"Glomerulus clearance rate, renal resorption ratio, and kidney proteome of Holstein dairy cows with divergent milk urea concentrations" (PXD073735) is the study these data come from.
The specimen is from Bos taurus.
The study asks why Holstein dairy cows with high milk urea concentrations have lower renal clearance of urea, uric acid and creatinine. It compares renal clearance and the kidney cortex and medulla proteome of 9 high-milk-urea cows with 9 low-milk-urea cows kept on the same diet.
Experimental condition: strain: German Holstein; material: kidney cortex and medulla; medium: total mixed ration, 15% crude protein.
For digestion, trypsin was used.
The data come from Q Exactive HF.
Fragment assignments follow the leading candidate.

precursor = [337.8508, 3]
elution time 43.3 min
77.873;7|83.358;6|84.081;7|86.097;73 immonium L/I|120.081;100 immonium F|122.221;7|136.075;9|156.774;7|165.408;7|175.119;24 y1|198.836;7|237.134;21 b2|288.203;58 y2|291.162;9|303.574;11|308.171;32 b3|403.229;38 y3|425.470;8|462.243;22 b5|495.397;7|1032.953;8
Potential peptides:
1. VHAPGFDLR (prob. 99%)
PTMs: none | Formula: C46H70N14O12 | Precursor error: +0.8 ppm | Intensity explained: 78% | Bond coverage: 6 of 8 | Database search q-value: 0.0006 | Source protein: AHNAK nucleoprotein (AHNAK, A0A3Q1NE82) | Residues: 5066-5074 | Protein's organism: Bos taurus | Residues the ladder does not order: V1-H2, P4-G5